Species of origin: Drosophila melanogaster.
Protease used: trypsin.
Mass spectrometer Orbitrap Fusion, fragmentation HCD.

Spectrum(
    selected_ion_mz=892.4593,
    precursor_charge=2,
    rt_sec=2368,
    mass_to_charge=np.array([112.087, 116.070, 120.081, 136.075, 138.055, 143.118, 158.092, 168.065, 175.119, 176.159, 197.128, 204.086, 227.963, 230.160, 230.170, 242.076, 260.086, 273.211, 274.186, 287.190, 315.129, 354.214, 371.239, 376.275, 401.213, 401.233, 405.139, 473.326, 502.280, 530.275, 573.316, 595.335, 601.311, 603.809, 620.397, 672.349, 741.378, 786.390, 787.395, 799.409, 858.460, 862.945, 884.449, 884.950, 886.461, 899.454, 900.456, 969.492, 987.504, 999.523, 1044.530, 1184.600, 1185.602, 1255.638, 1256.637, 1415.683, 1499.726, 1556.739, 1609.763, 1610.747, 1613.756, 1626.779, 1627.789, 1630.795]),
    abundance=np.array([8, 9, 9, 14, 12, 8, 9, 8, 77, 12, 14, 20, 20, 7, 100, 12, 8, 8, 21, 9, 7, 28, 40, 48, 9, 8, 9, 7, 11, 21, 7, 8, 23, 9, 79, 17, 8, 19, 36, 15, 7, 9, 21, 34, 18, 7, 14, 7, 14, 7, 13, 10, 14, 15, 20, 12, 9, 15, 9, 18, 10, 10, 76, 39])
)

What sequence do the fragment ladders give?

Precursor m/z 892.4593, charge 2+, neutral mass 1782.904 Da.

The y ladder begins at 19.018 (water plus a proton) and is read from the C-terminus:
y1 175.119: +156.101 = R
y2 274.186: +99.067 = V
y3 371.239: +97.053 = P
y ion 741.378: +370.139 = a stretch that the mass alone does not identify
y ion 899.454: +158.076 = a gap that fits A + S, or G + T (order open)
What is left from the last y ion to MH+: 884.46 = a stretch that the mass alone does not identify

The b series goes from the N-terminus, and its starting value is a proton (1.007):
b1 287.190: +286.183 = G with the terminal +229.16
b2 401.233: +114.043 = N
b3 530.275: +129.042 = E
b4 601.311: +71.036 = A
b5 672.349: +71.038 = A
b6 786.390: +114.041 = N

Across the two ladders, b 786.390 to the complement of y 899.454: 99.07 = V

Sequence with mass gaps: (tmt)-GNEAANV{158.076}{370.139}PVR.

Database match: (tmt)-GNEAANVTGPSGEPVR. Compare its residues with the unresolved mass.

158.076: TG, 158.069 by calculation
370.139: PSGE, 370.149 by calculation
Total: 1782.906 Da calculated, 1782.904 Da from the precursor.

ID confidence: 99%
What each peak is: imm. R-NH3 112.087, y1-NH3 158.092, y1 175.119, cleaved tag 230.170, y2 274.186, b1 287.190, internal NEA 315.129, y3-NH3 354.214, y3 371.239, b2 401.233, a3 502.280, b3 530.275, a4 573.316, b4 601.311, b5 672.349, y7 741.378, b6 786.390, y9 899.454